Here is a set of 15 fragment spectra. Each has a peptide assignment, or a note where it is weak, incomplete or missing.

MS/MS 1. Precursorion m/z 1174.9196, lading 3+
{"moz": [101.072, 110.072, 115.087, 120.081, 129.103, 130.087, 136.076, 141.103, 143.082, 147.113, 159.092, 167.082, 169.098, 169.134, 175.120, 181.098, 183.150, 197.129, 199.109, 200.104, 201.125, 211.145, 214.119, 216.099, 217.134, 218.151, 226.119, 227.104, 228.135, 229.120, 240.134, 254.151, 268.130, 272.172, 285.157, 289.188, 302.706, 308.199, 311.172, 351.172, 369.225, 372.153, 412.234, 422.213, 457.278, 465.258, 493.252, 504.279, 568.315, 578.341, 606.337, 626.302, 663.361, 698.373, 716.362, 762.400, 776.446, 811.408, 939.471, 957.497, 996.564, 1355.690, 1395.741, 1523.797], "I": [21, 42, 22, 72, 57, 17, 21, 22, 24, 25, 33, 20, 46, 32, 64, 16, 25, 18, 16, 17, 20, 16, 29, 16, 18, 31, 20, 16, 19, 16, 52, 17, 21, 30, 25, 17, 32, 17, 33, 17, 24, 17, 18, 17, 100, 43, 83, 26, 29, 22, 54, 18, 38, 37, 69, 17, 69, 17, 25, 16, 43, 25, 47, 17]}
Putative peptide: not identified

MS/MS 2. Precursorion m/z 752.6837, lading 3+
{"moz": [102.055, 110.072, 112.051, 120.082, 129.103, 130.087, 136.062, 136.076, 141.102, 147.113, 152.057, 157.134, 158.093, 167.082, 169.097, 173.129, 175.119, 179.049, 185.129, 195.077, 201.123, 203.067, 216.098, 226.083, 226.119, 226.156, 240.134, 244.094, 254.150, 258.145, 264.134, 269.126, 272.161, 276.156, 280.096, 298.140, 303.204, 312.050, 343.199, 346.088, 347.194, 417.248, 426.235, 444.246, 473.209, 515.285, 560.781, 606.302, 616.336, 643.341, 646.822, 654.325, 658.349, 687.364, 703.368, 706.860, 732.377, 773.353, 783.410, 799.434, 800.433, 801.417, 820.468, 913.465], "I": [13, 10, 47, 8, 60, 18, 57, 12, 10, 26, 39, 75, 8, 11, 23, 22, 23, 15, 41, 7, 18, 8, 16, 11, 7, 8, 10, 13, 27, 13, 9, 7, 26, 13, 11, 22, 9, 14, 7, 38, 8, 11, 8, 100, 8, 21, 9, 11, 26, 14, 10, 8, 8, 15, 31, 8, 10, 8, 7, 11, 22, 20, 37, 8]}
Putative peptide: no confident match

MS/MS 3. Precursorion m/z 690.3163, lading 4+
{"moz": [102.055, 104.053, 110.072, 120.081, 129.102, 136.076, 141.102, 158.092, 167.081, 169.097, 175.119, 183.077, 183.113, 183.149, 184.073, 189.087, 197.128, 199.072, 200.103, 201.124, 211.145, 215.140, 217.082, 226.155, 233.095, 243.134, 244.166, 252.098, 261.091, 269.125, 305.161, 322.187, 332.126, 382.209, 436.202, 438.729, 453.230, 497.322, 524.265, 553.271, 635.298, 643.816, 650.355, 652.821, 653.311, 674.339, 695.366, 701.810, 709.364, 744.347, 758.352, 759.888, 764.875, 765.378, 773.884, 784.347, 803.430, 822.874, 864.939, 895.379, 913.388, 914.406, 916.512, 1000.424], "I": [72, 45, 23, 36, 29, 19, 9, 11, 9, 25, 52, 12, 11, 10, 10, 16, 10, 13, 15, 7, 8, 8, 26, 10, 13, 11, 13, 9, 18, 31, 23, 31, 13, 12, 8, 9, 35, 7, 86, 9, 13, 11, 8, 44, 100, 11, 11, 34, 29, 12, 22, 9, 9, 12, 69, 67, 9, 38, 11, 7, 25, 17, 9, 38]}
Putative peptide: none found

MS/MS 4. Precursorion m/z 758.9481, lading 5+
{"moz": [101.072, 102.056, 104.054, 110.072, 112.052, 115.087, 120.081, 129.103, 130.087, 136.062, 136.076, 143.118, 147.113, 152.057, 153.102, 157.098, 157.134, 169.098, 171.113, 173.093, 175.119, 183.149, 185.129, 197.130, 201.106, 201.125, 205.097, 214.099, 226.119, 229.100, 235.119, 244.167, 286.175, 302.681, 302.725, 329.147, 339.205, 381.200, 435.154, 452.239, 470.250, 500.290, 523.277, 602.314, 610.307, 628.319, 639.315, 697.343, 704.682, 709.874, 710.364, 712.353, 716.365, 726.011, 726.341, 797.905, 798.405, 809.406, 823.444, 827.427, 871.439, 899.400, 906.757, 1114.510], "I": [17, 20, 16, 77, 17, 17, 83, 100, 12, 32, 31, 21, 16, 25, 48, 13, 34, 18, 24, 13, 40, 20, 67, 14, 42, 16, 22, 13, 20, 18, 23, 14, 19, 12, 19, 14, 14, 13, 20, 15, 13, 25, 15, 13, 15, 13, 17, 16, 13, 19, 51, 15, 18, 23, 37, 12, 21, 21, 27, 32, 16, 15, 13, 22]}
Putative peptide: unknown

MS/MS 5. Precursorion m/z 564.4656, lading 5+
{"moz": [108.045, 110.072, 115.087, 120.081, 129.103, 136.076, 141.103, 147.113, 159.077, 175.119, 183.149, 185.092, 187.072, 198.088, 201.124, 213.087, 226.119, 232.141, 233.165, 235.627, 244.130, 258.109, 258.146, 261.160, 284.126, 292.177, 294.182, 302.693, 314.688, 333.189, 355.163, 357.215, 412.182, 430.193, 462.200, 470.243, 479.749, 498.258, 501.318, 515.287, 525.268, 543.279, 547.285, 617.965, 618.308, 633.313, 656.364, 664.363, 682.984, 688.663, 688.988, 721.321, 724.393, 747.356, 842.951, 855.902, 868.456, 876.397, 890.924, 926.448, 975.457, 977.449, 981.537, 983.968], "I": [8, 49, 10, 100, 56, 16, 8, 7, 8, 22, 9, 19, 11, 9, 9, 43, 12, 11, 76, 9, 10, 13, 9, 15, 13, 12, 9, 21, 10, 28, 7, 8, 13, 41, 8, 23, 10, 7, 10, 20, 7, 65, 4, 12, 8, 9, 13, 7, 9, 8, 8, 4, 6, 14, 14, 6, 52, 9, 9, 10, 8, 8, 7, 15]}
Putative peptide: no peptide assigned

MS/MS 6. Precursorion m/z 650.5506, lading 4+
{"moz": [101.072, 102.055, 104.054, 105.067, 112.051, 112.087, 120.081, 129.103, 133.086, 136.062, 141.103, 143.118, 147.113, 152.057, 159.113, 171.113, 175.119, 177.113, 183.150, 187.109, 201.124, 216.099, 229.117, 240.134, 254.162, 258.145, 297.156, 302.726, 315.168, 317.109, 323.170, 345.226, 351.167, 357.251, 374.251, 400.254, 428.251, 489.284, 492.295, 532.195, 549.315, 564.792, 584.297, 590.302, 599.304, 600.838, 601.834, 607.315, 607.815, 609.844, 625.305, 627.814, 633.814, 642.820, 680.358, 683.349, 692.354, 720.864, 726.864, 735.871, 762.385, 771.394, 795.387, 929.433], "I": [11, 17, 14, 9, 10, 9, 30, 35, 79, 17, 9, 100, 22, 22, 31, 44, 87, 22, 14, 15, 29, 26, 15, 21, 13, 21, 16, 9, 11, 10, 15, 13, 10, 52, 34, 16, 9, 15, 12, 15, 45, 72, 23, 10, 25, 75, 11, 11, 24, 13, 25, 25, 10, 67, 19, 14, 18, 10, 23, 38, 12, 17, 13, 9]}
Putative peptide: none found

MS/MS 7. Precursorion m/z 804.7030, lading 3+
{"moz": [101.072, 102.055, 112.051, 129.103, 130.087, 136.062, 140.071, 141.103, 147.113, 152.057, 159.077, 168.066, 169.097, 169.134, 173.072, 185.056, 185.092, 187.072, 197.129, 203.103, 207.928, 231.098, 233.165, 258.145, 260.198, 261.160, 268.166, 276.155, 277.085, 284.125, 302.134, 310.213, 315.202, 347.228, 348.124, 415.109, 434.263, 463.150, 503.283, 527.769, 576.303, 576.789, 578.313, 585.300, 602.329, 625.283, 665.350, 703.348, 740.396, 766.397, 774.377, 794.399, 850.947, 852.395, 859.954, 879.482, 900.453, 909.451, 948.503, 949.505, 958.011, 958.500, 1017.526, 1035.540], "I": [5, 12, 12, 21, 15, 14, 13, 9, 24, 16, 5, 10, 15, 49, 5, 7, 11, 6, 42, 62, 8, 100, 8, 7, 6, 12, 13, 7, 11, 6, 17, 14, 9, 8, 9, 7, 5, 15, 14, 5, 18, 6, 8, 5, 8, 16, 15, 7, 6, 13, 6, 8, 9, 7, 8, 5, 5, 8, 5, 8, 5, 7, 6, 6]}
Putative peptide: TEAPVLSASQS[Phospho]KSS[Phospho]LTSGSSSIK
Conf.: unlikely
Not ruled out: TEAPVLSAS[Phospho]QSKSS[Phospho]LTSGSSSIK [unlikely]; TEAPVLS[Phospho]ASQSKSS[Phospho]LTSGSSSIK [unlikely]; TEAPVLSASQS[Phospho]KS[Phospho]SLTSGSSSIK [unlikely]
Marked peaks for the leading candidate: [(147.11, "y1"), (260.20, "y2"), (347.23, "y3"), (434.26, "y4"), (578.31, "y6"), (665.35, "y7"), (766.40, "y8"), (879.48, "y9"), (231.10, "b2"), (302.13, "b3"), (129.10, "y1-H2O"), (130.09, "y1-NH3"), (503.28, "y5-H2O"), (948.50, "y10-H3PO4"), (1035.54, "y11-H3PO4"), (852.40, "y17-H3PO4 2+"), (284.13, "b3-H2O"), (203.10, "a2"), (141.10, "internal AP-CO"), (159.08, "internal SA"), (169.10, "internal AP"), (169.13, "internal PV-CO"), (197.13, "internal PV"), (268.17, "internal APV"), (310.21, "internal PVL"), (101.07, "Imm-Q"), (102.06, "Imm-E")]

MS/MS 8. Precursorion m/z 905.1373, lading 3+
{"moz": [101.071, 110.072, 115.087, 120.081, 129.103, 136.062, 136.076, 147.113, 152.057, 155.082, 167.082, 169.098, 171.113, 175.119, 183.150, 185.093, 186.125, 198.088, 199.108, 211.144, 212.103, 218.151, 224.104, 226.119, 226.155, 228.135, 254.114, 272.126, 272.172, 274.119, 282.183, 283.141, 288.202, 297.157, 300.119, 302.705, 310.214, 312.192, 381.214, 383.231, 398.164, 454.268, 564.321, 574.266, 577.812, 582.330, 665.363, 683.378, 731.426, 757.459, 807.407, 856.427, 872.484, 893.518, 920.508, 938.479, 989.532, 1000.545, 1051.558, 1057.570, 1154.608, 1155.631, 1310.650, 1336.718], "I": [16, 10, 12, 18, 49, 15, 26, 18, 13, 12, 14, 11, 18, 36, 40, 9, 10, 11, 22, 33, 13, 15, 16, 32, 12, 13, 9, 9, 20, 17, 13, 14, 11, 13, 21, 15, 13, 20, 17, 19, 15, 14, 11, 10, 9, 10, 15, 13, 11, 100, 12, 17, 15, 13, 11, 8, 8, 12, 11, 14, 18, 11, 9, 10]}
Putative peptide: no peptide assigned

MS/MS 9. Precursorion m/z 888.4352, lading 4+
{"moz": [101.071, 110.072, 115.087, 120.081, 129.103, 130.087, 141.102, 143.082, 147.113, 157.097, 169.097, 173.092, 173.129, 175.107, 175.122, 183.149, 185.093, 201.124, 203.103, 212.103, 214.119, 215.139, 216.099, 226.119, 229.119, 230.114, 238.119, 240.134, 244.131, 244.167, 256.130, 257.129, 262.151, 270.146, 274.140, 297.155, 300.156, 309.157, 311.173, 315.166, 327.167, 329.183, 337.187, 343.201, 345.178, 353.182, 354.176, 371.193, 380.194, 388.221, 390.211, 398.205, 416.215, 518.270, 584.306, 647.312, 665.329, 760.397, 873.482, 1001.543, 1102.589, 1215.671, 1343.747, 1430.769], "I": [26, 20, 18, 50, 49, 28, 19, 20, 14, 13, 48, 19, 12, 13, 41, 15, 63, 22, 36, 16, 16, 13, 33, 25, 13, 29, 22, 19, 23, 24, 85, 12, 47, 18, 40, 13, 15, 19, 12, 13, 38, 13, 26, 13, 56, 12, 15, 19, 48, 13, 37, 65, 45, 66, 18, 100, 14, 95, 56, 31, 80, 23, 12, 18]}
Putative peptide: no peptide assigned

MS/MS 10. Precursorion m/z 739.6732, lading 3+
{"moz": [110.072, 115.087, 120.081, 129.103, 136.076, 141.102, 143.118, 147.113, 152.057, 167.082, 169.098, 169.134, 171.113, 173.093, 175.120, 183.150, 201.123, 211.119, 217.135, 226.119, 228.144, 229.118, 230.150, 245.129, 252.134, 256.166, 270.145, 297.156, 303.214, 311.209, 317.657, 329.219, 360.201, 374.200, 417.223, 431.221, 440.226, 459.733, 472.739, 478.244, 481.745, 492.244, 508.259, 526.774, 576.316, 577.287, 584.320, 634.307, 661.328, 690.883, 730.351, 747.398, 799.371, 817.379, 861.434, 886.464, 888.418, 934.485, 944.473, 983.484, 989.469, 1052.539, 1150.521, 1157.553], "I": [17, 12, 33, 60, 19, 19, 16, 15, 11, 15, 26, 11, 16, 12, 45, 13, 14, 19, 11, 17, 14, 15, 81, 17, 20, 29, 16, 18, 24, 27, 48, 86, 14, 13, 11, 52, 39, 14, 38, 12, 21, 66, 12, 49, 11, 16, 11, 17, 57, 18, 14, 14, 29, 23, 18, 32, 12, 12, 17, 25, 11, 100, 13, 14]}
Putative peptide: ARPDHGLNTPATASS[Phospho]PTSNSR
Conf.: probable
Marked peaks: [(175.12, "y1"), (661.33, "y6"), (228.14, "b2"), (440.23, "b4"), (577.29, "b5"), (634.31, "b6"), (317.66, "b6 2+"), (747.40, "b7"), (374.20, "b7 2+"), (861.43, "b8"), (431.22, "b8 2+"), (481.75, "b9 2+"), (817.38, "y8-H3PO4"), (888.42, "y9-H3PO4"), (989.47, "y10-H3PO4"), (1157.55, "y12-H3PO4"), (211.12, "b2-NH3"), (944.47, "b9-H2O"), (472.74, "b9-H2O 2+"), (252.13, "internal TPA-H2O"), (270.15, "internal TPA"), (110.07, "Imm-H")]

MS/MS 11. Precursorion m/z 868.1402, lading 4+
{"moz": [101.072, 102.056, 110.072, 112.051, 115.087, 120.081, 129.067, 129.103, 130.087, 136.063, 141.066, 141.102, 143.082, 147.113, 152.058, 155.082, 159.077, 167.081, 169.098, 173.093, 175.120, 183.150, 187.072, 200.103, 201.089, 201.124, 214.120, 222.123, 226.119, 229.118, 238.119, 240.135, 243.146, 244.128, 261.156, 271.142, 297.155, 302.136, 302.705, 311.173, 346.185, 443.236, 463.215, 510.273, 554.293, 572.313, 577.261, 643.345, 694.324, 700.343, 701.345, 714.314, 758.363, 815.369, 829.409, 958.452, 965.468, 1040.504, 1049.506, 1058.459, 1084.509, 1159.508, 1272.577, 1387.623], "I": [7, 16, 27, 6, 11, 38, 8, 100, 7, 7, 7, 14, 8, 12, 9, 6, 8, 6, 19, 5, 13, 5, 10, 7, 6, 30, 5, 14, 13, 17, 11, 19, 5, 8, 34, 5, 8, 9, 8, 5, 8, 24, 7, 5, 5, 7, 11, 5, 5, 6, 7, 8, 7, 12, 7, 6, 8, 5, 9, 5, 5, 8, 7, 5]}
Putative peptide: unknown

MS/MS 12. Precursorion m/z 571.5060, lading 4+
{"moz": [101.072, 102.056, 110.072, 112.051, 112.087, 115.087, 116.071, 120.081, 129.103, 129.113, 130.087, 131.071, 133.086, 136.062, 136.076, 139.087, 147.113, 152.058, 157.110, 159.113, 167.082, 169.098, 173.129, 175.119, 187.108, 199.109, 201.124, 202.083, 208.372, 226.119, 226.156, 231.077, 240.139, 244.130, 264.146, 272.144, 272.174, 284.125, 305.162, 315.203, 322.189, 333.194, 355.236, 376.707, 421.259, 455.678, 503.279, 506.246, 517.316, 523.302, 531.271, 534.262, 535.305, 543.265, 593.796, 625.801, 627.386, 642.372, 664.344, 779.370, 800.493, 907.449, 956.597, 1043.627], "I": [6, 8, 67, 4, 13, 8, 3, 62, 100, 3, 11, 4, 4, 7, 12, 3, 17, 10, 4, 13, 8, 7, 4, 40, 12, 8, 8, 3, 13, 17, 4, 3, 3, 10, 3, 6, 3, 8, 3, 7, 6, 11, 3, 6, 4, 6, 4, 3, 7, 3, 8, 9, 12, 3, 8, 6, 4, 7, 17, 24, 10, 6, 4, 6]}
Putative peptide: not identified

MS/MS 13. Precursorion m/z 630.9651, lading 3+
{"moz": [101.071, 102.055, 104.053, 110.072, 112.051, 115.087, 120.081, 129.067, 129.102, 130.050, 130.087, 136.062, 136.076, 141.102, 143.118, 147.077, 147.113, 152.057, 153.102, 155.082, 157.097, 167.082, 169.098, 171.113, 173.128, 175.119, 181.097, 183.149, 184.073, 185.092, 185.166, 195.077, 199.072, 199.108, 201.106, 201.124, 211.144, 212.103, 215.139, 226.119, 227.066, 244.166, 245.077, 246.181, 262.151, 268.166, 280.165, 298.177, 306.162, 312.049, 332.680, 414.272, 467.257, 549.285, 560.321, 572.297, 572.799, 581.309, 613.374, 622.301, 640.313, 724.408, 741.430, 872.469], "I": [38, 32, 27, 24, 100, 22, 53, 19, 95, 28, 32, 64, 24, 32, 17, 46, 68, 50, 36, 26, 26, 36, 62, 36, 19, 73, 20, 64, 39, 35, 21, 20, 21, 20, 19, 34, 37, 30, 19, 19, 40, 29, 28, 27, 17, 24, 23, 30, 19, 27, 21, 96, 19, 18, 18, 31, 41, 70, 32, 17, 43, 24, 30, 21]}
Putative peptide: AGT[Phospho]PISMPSPMQAQPAVK
Conf.: possible
Not ruled out: AGTPISMPS[Phospho]PMQAQPAVK [unlikely]; AGTPIS[Phospho]MPSPMQAQPAVK [unlikely]
Marked peaks for the leading candidate: [(147.11, "y1"), (246.18, "y2"), (414.27, "y4"), (613.37, "y6"), (741.43, "y7"), (872.47, "y8"), (129.07, "b2"), (129.10, "y1-H2O"), (130.09, "y1-NH3"), (724.41, "y7-NH3"), (212.10, "b3-H3PO4"), (640.31, "b7-H3PO4"), (101.07, "a2"), (268.17, "internal PAV"), (280.17, "internal PIS-H2O"), (298.18, "internal PIS"), (104.05, "Imm-M")]

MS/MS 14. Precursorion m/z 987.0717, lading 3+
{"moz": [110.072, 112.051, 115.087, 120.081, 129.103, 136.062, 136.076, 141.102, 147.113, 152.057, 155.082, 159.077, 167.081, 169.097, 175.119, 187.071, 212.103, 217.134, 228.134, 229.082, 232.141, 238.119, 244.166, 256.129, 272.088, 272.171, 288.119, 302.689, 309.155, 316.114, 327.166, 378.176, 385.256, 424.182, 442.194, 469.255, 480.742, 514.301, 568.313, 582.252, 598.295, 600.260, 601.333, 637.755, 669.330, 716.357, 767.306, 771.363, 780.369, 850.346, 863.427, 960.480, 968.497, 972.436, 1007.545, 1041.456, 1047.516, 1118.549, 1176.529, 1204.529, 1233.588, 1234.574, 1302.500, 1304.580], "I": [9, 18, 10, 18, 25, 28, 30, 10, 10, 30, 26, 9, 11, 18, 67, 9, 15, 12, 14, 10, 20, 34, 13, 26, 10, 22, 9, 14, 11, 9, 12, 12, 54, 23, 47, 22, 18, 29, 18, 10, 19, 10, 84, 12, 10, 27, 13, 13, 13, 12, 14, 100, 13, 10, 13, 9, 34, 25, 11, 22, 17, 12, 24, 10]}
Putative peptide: RTQT[Phospho]EATSDS[Phospho]YPGTADASPFDSPLER
Conf.: possible
Not ruled out: RT[Phospho]QTEATSDS[Phospho]YPGTADASPFDSPLER [unlikely]
Marked peaks for the leading candidate: [(175.12, "y1"), (514.30, "y4"), (601.33, "y5"), (716.36, "y6"), (863.43, "y7"), (960.48, "y8"), (480.74, "y8 2+"), (1047.52, "y9"), (1118.55, "y10"), (1233.59, "y11"), (780.37, "y15 2+"), (767.31, "b6"), (771.36, "y15-H2O 2+"), (469.26, "b4-H3PO4"), (598.30, "b5-H3PO4"), (669.33, "b6-H3PO4"), (850.35, "b7-H2O"), (972.44, "b9-H3PO4"), (1302.50, "b11-H3PO4"), (155.08, "internal PG"), (159.08, "internal GT"), (187.07, "internal AD"), (238.12, "internal PGT-H2O"), (256.13, "internal PGT"), (288.12, "internal TAD"), (327.17, "internal PGTA"), (442.19, "internal PGTAD"), (120.08, "Imm-F"), (136.08, "Imm-Y"), (1234.57, "y11 M+1")]

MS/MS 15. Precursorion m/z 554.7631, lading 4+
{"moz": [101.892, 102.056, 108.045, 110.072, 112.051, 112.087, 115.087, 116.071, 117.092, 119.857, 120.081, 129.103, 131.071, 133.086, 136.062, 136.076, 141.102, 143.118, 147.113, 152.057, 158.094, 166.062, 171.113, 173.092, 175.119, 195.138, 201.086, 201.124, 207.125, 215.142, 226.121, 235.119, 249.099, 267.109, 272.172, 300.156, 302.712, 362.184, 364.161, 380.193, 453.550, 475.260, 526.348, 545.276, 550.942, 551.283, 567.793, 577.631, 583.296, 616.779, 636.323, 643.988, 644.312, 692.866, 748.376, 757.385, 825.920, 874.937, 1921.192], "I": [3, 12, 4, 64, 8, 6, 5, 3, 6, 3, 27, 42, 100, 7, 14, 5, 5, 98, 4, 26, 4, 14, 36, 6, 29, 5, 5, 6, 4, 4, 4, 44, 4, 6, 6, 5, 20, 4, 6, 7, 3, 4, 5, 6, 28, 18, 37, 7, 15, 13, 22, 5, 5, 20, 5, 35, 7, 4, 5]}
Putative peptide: no peptide assigned

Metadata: The biological material was derived from Neurospora crassa. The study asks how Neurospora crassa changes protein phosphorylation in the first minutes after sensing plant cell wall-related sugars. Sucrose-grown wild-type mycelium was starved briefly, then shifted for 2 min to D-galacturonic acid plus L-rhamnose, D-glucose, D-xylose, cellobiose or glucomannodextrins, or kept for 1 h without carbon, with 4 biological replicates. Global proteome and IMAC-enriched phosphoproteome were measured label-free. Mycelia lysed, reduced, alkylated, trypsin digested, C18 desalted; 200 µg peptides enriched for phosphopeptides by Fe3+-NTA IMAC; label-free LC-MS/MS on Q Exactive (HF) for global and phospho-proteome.